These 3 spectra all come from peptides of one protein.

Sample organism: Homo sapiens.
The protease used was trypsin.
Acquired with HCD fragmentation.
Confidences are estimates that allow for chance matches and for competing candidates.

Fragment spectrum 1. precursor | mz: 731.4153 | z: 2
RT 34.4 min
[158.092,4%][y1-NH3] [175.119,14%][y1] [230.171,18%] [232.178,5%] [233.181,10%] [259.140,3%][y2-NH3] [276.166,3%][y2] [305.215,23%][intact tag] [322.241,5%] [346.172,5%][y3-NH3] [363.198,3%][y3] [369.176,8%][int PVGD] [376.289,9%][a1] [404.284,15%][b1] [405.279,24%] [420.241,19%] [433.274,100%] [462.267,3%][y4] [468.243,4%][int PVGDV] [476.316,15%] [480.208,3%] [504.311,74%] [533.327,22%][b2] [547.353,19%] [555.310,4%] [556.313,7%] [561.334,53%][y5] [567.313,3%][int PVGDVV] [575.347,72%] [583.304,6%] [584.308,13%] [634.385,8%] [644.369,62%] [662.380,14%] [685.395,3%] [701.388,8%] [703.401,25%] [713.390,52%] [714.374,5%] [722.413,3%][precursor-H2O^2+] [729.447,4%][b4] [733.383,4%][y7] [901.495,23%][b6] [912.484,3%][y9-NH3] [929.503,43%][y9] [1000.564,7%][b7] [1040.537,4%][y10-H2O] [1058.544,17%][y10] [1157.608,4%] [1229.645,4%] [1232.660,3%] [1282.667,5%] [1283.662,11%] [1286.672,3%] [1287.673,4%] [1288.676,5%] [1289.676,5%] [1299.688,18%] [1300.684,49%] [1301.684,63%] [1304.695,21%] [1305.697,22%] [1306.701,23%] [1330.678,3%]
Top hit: [TMTpro]-VEPVGDVVSTR 0.99

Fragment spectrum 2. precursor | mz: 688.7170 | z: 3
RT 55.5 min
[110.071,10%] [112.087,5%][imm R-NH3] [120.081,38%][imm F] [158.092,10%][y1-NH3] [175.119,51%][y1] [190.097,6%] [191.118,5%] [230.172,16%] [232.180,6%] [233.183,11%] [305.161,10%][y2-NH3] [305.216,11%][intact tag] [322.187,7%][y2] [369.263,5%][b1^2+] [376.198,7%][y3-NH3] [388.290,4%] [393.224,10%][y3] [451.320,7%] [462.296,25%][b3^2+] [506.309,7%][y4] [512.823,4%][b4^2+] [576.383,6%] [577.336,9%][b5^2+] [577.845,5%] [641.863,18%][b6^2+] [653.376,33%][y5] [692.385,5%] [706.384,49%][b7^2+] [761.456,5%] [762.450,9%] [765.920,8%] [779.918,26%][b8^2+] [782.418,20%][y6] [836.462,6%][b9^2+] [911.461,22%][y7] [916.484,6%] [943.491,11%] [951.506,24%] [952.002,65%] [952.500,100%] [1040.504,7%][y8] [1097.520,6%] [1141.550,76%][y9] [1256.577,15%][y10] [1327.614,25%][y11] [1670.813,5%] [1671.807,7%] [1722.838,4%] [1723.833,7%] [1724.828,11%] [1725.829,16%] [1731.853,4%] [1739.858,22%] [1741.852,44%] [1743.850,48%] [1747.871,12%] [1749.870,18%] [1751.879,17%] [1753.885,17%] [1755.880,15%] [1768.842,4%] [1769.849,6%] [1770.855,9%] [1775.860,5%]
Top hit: [TMTpro]-K[TMTpro]ADTEEEFLAFR 0.99

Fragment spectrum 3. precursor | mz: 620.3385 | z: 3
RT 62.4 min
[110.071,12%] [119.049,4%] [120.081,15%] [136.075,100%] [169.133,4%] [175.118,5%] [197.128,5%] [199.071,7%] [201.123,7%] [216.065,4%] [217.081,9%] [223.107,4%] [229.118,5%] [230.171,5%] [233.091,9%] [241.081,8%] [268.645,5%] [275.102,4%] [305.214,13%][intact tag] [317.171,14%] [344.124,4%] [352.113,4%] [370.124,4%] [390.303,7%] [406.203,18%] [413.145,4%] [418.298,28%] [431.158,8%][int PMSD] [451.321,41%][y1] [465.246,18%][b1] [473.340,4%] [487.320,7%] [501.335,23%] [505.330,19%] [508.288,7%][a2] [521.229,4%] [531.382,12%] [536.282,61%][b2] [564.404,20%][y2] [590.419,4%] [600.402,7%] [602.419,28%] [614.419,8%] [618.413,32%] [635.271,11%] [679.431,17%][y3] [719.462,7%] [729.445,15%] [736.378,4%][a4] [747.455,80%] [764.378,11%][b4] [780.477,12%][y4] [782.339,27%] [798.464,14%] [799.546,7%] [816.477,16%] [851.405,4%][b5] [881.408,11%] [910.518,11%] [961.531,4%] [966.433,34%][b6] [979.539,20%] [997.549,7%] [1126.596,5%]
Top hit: [TMTpro]-C[Carbamidomethyl]APMSDLTDLK[TMTpro] 0.90

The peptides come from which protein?
Proliferation marker protein Ki-67 (MKI67, P46013).